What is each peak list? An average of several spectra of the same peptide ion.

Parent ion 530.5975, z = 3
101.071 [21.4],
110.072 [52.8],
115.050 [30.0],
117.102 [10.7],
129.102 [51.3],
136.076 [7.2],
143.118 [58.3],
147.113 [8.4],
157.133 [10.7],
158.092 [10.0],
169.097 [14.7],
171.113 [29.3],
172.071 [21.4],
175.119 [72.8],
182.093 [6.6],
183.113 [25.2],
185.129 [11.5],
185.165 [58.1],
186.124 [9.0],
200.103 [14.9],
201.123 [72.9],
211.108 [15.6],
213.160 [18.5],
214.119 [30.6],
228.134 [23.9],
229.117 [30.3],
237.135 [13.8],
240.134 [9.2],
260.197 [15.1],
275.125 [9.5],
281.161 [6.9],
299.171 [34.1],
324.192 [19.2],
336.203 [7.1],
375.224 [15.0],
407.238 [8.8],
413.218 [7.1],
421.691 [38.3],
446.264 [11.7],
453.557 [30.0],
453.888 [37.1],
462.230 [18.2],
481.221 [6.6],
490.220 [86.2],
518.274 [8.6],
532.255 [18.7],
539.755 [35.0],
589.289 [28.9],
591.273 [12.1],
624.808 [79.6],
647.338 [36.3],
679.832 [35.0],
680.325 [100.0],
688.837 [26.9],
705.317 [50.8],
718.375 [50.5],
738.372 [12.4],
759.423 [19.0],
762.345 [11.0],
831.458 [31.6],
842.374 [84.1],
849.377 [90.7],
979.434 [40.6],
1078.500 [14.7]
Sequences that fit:
  [Carbamyl]-AVQAVVHHNETADR - high, 99%
Modified residues: carbamylation on the N-terminus
Molecular formula: C65H104N24O23
Monoisotopic mass: 1588.7706 Da
Taxon: Escherichia coli
Peak assignments:
y12-NH3^2+: 680.325
y8^2+: 490.220
y7: 842.374
y11^2+: 624.808
y1: 175.119
int. AV-CO: 143.118
imm. H: 110.072
y6: 705.317
y8: 979.434
y7^2+: 421.691
y9^2+: 539.755
y12-H2O^2+: 679.832
int. VQA: 299.171
b2: 214.119
b1: 115.050
int. AV: 171.113
y10^2+: 589.289
y12^2+: 688.837
int. VQ: 228.134
imm. Q: 101.071
y4: 462.230
int. QA: 200.103
y9: 1078.500
int. VH: 237.135
y13^2+: 738.372
y5: 591.273
y1-NH3: 158.092
int. HH: 275.125
a2: 186.124
int. AVVH: 407.238
b4: 413.218
int. VVH: 336.203

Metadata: The material is from Escherichia coli. Fragmentation: HCD.